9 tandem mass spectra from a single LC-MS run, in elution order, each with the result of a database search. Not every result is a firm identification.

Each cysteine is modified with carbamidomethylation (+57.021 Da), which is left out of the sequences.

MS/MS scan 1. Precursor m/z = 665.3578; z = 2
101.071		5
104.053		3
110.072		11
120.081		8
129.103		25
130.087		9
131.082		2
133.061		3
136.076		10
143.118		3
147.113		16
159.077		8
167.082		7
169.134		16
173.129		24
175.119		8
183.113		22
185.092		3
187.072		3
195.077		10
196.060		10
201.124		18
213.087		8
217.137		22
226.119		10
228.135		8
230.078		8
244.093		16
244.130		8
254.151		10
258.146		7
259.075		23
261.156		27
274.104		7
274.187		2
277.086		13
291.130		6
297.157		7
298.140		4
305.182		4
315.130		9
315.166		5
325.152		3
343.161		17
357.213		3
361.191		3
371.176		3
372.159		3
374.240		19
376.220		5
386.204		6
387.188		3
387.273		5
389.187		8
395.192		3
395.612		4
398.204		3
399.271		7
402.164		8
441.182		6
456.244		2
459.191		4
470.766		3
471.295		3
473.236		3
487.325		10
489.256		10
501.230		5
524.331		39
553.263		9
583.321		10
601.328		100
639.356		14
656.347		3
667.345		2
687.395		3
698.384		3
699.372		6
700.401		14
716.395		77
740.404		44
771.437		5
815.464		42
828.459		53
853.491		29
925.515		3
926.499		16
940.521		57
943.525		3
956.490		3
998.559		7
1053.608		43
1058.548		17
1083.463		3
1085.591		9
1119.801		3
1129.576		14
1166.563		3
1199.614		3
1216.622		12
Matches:
1. ISADQVNN[+0.9840]ILNK, probability 0.60
2. ISADQVN[+0.9840]NILNK, probability 0.40
What each peak is (best match):
* 101.071 = imm(Q)
* 129.103 = y1-18
* 130.087 = y1-17
* 147.113 = y1
* 173.129 = a2
* 183.113 = b2-18
* 201.124 = b2
* 244.130 = y2-17
* 254.151 = b3-18
* 261.156 = y2
* 274.104 = internal-SAD
* 315.130 = internal-ADQ
* 343.161 = internal-DQV
* 357.213 = y3-17
* 374.240 = y3
* 387.188 = b4
* 402.164 = internal-SADQ
* 456.244 = internal-NN[+0.9840]IL
* 487.325 = y4
* 656.347 = parent-18(2+)
* 699.372 = y6-17
* 716.395 = y6
* 815.464 = y7
* 926.499 = y8-17
* 943.525 = y8
* 1058.548 = y9
* 1166.563 = b11-17
* 1216.622 = y11

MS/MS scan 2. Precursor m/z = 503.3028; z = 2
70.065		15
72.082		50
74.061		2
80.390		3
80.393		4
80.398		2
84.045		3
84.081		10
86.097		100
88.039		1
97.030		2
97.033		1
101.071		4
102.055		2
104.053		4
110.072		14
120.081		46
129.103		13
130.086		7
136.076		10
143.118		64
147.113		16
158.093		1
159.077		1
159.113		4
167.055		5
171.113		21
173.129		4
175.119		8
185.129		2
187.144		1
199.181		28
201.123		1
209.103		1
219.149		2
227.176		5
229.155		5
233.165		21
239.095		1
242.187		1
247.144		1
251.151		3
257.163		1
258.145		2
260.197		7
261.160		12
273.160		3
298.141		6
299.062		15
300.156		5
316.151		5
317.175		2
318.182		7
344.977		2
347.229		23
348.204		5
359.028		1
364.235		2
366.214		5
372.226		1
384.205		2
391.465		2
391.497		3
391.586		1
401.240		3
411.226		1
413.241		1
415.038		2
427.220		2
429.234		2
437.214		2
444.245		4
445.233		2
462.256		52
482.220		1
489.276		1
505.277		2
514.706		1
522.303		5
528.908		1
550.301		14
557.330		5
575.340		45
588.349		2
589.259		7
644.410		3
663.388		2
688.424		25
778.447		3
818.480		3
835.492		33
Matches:
1. AVFLIN[+0.9840]SLK, probability 0.99
Calculated monoisotopic mass: 1004.5906 Da; Precursor mass error: +0.4 ppm
What each peak is:
* 72.082 = imm(V)
* 84.081 = imm(K-17)
* 86.097 = imm(L/I)
* 120.081 = imm(F)
* 129.103 = y1-18
* 130.086 = y1-17
* 143.118 = a2
* 147.113 = y1
* 171.113 = b2
* 173.129 = internal-SL-28
* 199.181 = internal-LI-28
* 201.123 = internal-SL
* 219.149 = internal-VF-28
* 227.176 = internal-LI
* 233.165 = internal-FL-28
* 242.187 = y2-18
* 247.144 = internal-VF
* 260.197 = y2
* 261.160 = internal-FL
* 298.141 = internal-IN[+0.9840]S-18
* 316.151 = internal-IN[+0.9840]S
* 318.182 = b3
* 347.229 = y3
* 429.234 = internal-LIN[+0.9840]S
* 444.245 = y4-18
* 445.233 = y4-17
* 462.256 = y4
* 557.330 = y5-18
* 575.340 = y5
* 688.424 = y6
* 835.492 = y7

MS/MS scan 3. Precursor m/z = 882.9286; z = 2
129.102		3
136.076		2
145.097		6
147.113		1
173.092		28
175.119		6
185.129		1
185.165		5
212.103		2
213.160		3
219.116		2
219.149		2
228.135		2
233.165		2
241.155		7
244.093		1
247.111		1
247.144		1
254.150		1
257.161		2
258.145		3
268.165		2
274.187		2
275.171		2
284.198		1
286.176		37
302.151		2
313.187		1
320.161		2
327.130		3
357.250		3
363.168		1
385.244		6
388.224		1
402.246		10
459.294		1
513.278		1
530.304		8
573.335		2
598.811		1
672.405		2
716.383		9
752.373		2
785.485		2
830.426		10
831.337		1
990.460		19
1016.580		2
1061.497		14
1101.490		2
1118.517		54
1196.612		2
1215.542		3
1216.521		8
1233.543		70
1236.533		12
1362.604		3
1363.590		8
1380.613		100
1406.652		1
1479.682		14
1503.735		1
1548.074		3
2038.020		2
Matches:
1. TALVFN[+0.9840]GACNWQGAVR, probability 0.99
Calculated monoisotopic mass: 1763.8413 Da; Precursor mass error: +0.7 ppm
What each peak is:
* 145.097 = a2
* 173.092 = b2
* 175.119 = y1
* 185.129 = internal-AL
* 185.165 = internal-LV-28
* 213.160 = internal-LV
* 219.149 = internal-VF-28
* 228.135 = internal-GAV
* 244.093 = internal-N[+0.9840]GA
* 247.144 = internal-VF
* 257.161 = y2-17
* 268.165 = b3-18
* 274.187 = y2
* 284.198 = internal-ALV
* 286.176 = b3
* 357.250 = a4
* 385.244 = b4
* 402.246 = y4
* 513.278 = y5-17
* 530.304 = y5
* 716.383 = y6
* 830.426 = y7
* 990.460 = y8
* 1061.497 = y9
* 1101.490 = y10-17
* 1118.517 = y10
* 1216.521 = y11-17
* 1233.543 = y11
* 1380.613 = y12
* 1479.682 = y13

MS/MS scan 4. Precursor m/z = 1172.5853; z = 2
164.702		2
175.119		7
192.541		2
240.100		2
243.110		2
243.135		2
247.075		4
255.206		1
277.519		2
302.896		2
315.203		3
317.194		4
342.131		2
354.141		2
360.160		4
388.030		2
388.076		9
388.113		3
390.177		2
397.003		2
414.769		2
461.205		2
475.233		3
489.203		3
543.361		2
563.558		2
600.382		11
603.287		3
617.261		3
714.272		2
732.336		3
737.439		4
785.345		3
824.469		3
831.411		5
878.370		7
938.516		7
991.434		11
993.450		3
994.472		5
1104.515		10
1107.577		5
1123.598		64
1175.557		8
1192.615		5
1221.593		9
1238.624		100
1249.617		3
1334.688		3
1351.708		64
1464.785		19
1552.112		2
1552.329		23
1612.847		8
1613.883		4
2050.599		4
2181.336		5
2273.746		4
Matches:
1. MDLEQNFIIN[+0.9840]GQNSHGLIAAR isolated at M+2, probability 0.90
Calculated monoisotopic mass: 2341.1485 Da
What each peak is:
* 175.119 = y1
* 243.110 = internal-QN
* 243.135 = internal-LE
* 247.075 = b2
* 317.194 = y3
* 360.160 = b3
* 390.177 = internal-QNF
* 461.205 = a4
* 489.203 = b4
* 543.361 = y5
* 600.382 = y6
* 617.261 = b5
* 714.272 = b6-17
* 737.439 = y7
* 824.469 = y8
* 878.370 = b7
* 938.516 = y9
* 1123.598 = y11
* 1221.593 = y12-17
* 1238.624 = y12
* 1334.688 = y13-17
* 1351.708 = y13
* 1464.785 = y14

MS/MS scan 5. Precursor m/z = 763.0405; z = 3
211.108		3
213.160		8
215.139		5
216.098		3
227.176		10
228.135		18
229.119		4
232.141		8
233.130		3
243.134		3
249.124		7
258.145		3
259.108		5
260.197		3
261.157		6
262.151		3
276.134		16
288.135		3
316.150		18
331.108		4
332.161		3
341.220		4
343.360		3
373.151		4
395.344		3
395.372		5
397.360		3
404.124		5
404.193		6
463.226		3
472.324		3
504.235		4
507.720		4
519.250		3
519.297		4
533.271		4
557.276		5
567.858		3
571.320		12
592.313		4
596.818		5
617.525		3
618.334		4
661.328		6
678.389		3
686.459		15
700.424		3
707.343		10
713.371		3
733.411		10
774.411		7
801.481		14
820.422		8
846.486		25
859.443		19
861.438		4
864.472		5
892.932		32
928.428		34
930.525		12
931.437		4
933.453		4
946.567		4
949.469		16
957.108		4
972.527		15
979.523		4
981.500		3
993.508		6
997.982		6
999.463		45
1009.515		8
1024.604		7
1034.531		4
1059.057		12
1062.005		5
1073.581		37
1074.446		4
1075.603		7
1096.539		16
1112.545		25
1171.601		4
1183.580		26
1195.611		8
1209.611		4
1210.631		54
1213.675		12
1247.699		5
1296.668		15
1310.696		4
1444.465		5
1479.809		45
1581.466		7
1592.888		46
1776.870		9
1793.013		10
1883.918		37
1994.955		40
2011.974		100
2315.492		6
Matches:
1. FQQVYCPEPSVEDTIAILR with a sodium ion in place of a proton (+21.982 Da) (unlocalised), probability 0.40
What each peak is:
* 259.108 = b2-17
* 276.134 = b2
* 316.150 = internal-SVE
* 404.193 = b3
* 472.324 = y4
* 686.459 = y6
* 801.481 = y7
* 892.932 = y15(2+)
* 930.525 = y8
* 933.453 = y16-18(2+)
* 997.982 = y17-17(2+)
* 1062.005 = y18-17(2+)
* 1213.675 = y11
* 1883.918 = y16
* 1994.955 = y17-17
* 2011.974 = y17

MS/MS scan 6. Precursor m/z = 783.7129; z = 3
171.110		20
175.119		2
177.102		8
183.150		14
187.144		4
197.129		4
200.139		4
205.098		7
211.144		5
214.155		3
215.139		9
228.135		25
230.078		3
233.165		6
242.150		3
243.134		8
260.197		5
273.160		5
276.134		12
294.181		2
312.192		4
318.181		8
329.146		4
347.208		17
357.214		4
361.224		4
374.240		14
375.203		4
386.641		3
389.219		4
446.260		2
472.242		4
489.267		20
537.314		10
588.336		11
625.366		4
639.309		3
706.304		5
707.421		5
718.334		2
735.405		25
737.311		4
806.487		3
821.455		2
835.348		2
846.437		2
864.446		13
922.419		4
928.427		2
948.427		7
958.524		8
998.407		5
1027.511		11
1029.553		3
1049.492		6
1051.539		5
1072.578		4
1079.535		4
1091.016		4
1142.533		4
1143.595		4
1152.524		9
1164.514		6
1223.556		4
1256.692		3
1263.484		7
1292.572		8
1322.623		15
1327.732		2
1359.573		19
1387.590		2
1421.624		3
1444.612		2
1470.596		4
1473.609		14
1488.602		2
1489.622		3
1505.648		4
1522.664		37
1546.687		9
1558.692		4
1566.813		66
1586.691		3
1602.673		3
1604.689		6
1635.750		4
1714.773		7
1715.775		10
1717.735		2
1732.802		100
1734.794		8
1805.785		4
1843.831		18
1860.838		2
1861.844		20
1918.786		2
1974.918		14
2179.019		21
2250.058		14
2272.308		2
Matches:
1. VAGFIEPITEQDYEFVDNIK plus a sodium ion in place of a proton (+21.982 Da), site not determined, probability 0.90
What each peak is:
* 177.102 = internal-GF-28
* 183.150 = internal-PI-28
* 187.144 = internal-IT-28
* 197.129 = internal-IT-18
* 200.139 = a3
* 205.098 = internal-GF
* 211.144 = internal-PI
* 215.139 = internal-IT
* 228.135 = b3
* 230.078 = internal-DN
* 243.134 = internal-IE
* 260.197 = y2
* 276.134 = internal-AGF
* 294.181 = internal-PIT-18
* 312.192 = internal-PIT
* 318.181 = internal-GFI
* 329.146 = internal-VDN
* 347.208 = a4
* 357.214 = y3-17
* 374.240 = y3
* 375.203 = b4
* 389.219 = internal-AGFI
* 472.242 = y4-17
* 489.267 = y4
* 588.336 = y5
* 706.304 = internal-PITEQD[+21.9819]
* 735.405 = y6
* 846.437 = y7-18
* 864.446 = y7
* 922.419 = y15-18(2+)
* 1027.511 = y8
* 1164.514 = y9
* 1292.572 = y10
* 1322.623 = b12
* 1421.624 = y11
* 1505.648 = y12-17
* 1522.664 = y12
* 1635.750 = y13
* 1715.775 = y14-17
* 1732.802 = y14
* 1843.831 = b16-17
* 1861.844 = y15
* 1974.918 = y16
* 2179.019 = y18
* 2250.058 = y19

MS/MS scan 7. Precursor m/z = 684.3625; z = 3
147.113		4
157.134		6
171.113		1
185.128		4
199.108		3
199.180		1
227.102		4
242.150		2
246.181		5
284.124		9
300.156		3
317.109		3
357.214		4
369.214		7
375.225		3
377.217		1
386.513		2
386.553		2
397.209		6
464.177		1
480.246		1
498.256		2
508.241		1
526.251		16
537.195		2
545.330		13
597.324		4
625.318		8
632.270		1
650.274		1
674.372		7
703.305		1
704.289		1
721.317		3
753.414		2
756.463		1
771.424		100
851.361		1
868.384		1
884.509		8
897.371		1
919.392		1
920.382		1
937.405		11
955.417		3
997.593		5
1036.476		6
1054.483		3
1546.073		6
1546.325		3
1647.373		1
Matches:
1. ALGYSNDFSVLIPEGIEVK, probability 0.99
Calculated monoisotopic mass: 2050.0623 Da; Precursor mass error: +1.7 ppm
What each peak is:
* 147.113 = y1
* 157.134 = a2
* 171.113 = internal-LG
* 185.128 = b2
* 199.108 = internal-PE-28
* 227.102 = internal-PE
* 242.150 = b3
* 246.181 = y2
* 284.124 = internal-PEG
* 300.156 = internal-EGI
* 317.109 = internal-SND
* 357.214 = y3-18
* 375.225 = y3
* 397.209 = internal-IPEG
* 464.177 = internal-SNDF
* 526.251 = internal-PEGIE
* 545.330 = y5
* 625.318 = internal-PEGIEV
* 674.372 = y6
* 703.305 = b7-18
* 704.289 = b7-17
* 721.317 = b7
* 753.414 = y7-18
* 771.424 = y7
* 851.361 = b8-17
* 868.384 = b8
* 884.509 = y8
* 937.405 = b9-18
* 955.417 = b9
* 997.593 = y9
* 1036.476 = b10-18
* 1054.483 = b10

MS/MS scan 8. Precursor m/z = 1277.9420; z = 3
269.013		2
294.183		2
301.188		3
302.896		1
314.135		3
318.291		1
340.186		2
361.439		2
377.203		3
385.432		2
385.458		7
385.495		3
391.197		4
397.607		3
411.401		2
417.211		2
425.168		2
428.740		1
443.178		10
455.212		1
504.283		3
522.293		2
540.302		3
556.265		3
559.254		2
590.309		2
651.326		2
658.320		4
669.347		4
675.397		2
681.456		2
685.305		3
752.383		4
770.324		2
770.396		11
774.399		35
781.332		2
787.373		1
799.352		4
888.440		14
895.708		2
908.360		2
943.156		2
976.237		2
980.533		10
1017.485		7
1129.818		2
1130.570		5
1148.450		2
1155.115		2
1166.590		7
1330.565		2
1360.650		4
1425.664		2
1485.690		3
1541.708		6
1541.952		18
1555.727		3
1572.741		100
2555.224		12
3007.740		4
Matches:
1. EPISLETPIGEEEDSSLGDFIPDTEIENPSNVTEK isolated at M+1, probability 0.90
Calculated monoisotopic mass: 3829.7793 Da
What each peak is:
* 314.135 = internal-PDT
* 340.186 = b3
* 377.203 = y3
* 443.178 = internal-PDTE
* 522.293 = b5-18
* 540.302 = b5
* 556.265 = internal-PDTEI
* 590.309 = y5
* 651.326 = b6-18
* 669.347 = b6
* 685.305 = internal-PDTEIE
* 752.383 = b7-18
* 770.396 = b7
* 774.399 = y7
* 888.440 = y8
* 980.533 = b9
* 1017.485 = y9
* 1130.570 = y10
* 1166.590 = b11
* 1360.650 = y12
* 1555.727 = y14-17
* 1572.741 = y14

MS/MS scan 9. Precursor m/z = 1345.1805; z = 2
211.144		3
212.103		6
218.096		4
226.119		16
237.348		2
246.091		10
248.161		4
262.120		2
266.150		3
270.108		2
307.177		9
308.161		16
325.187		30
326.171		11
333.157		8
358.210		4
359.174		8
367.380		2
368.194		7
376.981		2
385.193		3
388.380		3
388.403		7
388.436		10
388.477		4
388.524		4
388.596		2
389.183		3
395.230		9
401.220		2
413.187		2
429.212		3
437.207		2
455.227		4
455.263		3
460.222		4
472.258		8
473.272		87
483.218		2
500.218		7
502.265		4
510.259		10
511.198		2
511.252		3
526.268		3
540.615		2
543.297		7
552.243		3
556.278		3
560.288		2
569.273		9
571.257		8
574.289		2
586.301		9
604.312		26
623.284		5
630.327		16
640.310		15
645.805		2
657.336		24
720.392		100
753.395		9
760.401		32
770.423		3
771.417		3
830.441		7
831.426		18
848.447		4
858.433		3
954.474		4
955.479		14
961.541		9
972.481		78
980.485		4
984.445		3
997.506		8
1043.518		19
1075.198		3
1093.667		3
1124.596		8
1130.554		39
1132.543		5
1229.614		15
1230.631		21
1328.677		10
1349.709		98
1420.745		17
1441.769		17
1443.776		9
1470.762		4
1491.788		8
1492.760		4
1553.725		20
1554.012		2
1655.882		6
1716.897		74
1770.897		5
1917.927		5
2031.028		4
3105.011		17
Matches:
1. NPIFNALSDPQAAPQYLQPLDFTK isolated at M+1, probability 0.90
Calculated monoisotopic mass: 2687.3595 Da
What each peak is:
* 211.144 = internal-PI
* 212.103 = b2
* 226.119 = internal-PQ
* 248.161 = y2
* 262.120 = internal-FN
* 307.177 = b3-18
* 308.161 = b3-17
* 325.187 = b3
* 326.171 = internal-PLD
* 333.157 = internal-FNA
* 358.210 = internal-PIF
* 368.194 = internal-PQAA
* 389.183 = internal-PQY
* 395.230 = y3
* 455.227 = b4-17
* 460.222 = internal-APQY
* 472.258 = b4
* 502.265 = internal-PQYL
* 510.259 = y4
* 543.297 = internal-PIFNA
* 569.273 = b5-17
* 574.289 = internal-PLDFT
* 586.301 = b5
* 630.327 = internal-PQYLQ
* 640.310 = b6-17
* 657.336 = b6
* 720.392 = y6
* 753.395 = b7-17
* 770.423 = b7
* 830.441 = y7-18
* 831.426 = y7-17
* 848.447 = y7
* 954.474 = b9-18
* 955.479 = b9-18 M+1
* 961.541 = y8
* 972.481 = b9
* 1043.518 = y19-17(2+)
* 1124.596 = y9
* 1230.631 = y22-17(2+)
* 1349.709 = y11
* 1420.745 = y12
* 1491.788 = y13
* 1716.897 = y15

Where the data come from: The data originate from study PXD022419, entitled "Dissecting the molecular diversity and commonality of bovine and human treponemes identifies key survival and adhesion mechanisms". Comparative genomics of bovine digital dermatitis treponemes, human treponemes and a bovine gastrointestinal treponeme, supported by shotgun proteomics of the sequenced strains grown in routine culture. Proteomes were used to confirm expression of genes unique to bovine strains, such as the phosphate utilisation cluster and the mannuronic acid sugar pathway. Experimental condition: organism: Treponema phagedenis; material: cell pellet. Digestion: trypsin. For these measurements the instrument was Q Exactive.